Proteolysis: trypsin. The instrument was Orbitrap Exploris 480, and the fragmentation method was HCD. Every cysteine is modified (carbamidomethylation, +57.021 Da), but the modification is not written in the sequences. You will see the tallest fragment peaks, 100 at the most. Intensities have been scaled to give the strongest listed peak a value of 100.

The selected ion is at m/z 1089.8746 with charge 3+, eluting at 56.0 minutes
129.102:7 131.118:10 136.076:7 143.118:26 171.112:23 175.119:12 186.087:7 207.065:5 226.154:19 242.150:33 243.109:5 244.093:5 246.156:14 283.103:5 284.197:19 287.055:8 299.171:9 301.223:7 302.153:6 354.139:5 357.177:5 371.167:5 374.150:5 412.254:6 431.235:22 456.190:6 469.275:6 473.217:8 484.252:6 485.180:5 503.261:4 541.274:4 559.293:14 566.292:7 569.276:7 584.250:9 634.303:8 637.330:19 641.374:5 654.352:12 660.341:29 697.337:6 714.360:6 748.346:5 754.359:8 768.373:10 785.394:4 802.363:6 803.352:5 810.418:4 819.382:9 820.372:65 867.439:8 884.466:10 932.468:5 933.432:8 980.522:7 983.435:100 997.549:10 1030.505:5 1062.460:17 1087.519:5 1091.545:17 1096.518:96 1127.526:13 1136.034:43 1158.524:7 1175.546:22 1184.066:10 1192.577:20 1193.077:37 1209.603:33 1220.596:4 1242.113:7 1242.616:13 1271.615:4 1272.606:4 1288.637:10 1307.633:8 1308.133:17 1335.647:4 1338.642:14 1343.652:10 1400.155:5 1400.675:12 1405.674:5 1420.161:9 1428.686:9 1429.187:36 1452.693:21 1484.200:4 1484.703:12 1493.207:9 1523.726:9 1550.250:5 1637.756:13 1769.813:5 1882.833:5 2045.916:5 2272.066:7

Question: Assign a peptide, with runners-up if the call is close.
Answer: GILQGNAMVLPKYNMNANEILYCTQGQAR
Est. probability: 0.99

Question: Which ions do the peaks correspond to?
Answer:
- Y immonium, 136.076
- a2, 143.118
- b2, 171.112
- y1, 175.119
- internal-QG, 186.087
- internal-PK, 226.154
- internal-LQ, 242.150
- internal-GNA, 243.109
- internal-NE, 244.093
- y2, 246.156
- b3, 284.197
- internal-LQG, 299.171
- internal-AMV, 302.153
- internal-NEI, 357.177
- internal-QGNA, 371.167
- internal-GNAM, 374.150
- b4, 412.254
- y4, 431.235
- b5, 469.275
- internal-PKYN, 503.261
- y5, 559.293
- b6-NH3, 566.292
- internal-PKYNM, 634.303
- b7-NH3, 637.330
- b7, 654.352
- y6, 660.341
- internal-PKYNMN, 748.346
- b8-NH3, 768.373
- b8, 785.394
- y7-H2O, 802.363
- y7-NH3, 803.352
- y14²⁺, 819.382
- y7, 820.372
- b9-NH3, 867.439
- b9, 884.466
- b10-NH3, 980.522
- y8, 983.435
- b10, 997.549
- y18²⁺, 1087.519
- y9, 1096.518
- y19-NH3²⁺, 1127.526
- y19²⁺, 1136.034
- y20-NH3²⁺, 1184.066
- y20²⁺, 1192.577
- y20²⁺ 13C, 1193.077
- y10, 1209.603
- y21²⁺, 1242.113
- y21²⁺ 13C, 1242.616
- y22²⁺, 1307.633
- y22²⁺ 13C, 1308.133
- y11, 1338.642
- y25-NH3²⁺, 1420.161
- y25²⁺, 1428.686
- y12, 1452.693
- y26-NH3²⁺, 1484.200
- y26-NH3²⁺ 13C, 1484.703
- y13, 1523.726
- y14, 1637.756
- y16, 1882.833
- y17, 2045.916

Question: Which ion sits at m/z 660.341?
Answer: m/z 660.341 corresponds to y6, i.e. the last 6 residues (TQGQAR), charge 1+.